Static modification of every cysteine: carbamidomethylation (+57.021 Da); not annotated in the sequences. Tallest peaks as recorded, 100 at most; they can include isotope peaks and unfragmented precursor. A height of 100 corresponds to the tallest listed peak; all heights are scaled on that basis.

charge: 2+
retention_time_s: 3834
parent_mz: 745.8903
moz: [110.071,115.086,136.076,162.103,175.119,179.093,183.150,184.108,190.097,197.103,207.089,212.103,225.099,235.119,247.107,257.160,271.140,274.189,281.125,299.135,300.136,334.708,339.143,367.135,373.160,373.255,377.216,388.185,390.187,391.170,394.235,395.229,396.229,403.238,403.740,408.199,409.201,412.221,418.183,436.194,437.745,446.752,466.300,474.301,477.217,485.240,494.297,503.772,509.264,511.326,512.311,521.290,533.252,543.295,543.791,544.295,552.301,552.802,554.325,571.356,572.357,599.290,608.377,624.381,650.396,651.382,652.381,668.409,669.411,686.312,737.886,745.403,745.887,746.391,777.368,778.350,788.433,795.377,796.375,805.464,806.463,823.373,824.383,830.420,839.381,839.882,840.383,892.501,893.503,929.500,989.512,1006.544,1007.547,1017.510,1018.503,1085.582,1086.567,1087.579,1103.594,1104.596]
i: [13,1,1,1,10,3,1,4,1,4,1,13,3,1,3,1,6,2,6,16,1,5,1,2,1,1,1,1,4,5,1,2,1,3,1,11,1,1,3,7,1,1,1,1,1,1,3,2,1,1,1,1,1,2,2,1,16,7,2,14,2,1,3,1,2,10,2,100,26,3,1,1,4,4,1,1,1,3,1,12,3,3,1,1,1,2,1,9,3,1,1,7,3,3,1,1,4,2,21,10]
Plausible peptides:
1. (pyro)-QYLPNSHPPTVVR (prob. 99%)
Modifications: cyclisation to pyroglutamate on the N-terminus; Molecular formula: C68H103N19O19; Precursor error: -1.1 ppm; Backbone bonds with an ion: 10 of 12; Neutral mass: 1489.766 Da
Peaks accounted for:
110.071: Imm-H
136.076: Imm-Y
175.119: y1
184.108: int. PN-CO
197.103: int. SH-CO
207.089: int. SH-H2O
212.103: int. PN
225.099: int. SH
235.119: int. HP
247.107: a2
257.160: y2-NH3
274.189: y2
281.125: int. PNS-H2O
299.135: int. PNS
300.136: int. PNS isotope
334.708: y6^2
339.143: int. NSH
373.255: y3
388.185: b3
394.235: y7-H2O^2
395.229: int. PPTV
396.229: int. PPTV isotope
403.238: y7^2
403.740: y7^2 isotope
412.221: int. LPNS
436.194: int. PNSH
437.745: y8-H2O^2
446.752: y8^2
474.301: y4
485.240: b4
494.297: int. PPTVV
503.772: y9^2
543.295: y10-H2O^2
543.791: y10-NH3^2
544.295: y10-NH3^2 isotope
552.301: y10^2
552.802: y10^2 isotope
554.325: y5-NH3
571.356: y5
572.357: y5 isotope
650.396: y6-H2O
651.382: y6-NH3
652.381: y6-NH3 isotope
668.409: y6
669.411: y6 isotope
686.312: b6
745.887: precursor^2
746.391: precursor^2 isotope
788.433: y7-NH3
795.377: a7
796.375: a7 isotope
805.464: y7
806.463: y7 isotope
823.373: b7
824.383: b7 isotope
892.501: y8
893.503: y8 isotope
989.512: y9-NH3
1006.544: y9
1007.547: y9 isotope
1085.582: y10-H2O
1086.567: y10-NH3
1087.579: y10-NH3 isotope
1103.594: y10
1104.596: y10 isotope

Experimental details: The biological source of the sample is Homo sapiens. Protease: trypsin. The fragmentation method was HCD.